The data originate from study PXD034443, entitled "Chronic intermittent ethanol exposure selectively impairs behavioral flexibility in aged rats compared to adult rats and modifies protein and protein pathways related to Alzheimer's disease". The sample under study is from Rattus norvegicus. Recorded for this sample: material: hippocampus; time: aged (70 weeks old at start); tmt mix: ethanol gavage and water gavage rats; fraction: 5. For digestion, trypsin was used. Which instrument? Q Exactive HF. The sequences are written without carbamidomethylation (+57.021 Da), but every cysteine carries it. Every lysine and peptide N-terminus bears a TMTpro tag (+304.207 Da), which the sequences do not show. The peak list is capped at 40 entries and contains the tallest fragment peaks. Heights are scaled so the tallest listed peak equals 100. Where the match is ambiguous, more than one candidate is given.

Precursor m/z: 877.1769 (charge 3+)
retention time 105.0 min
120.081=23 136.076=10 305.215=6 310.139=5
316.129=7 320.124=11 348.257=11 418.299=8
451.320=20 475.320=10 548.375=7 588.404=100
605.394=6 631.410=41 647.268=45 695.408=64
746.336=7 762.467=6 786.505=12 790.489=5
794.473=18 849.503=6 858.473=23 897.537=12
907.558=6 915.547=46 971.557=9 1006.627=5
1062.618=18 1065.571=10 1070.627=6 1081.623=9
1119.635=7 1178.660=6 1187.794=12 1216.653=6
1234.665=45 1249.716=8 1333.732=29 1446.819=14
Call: GIIPTEFGDVLIVIYPM(ox)K, 99%
Chemical formula: C112[13C]14H203N21[15N]4O32S
Calculated mass: 2628.5098 Da
Mass error: -0.3 ppm
Explained intensity: 84%
Taxon: Rattus norvegicus
Observed mass: 2628.509 Da
Stretches of unproven order: G1-I2, P4-T5, P16-M17
Peak identities: 588.40 (b3), 695.41 (y3), 915.55 (b6), 647.27 (internal-PTEFGD), 1234.67 (b9), 631.41 (y3-CH4SO), 1333.73 (b10), 120.08 (immonium F), 858.47 (y4), 451.32 (y1), 794.47 (y4-CH4SO), 1062.62 (b7), 1446.82 (b11), 897.54 (b6-H2O), 786.51 (b5), 320.12 (internal-FGD), 136.08 (immonium Y), 475.32 (b2), 971.56 (y5), 1119.64 (b8), 1216.65 (b9-H2O), 305.22 (whole tag), 1070.63 (y6), 907.56 (y5-CH4SO), 1006.63 (y6-CH4SO)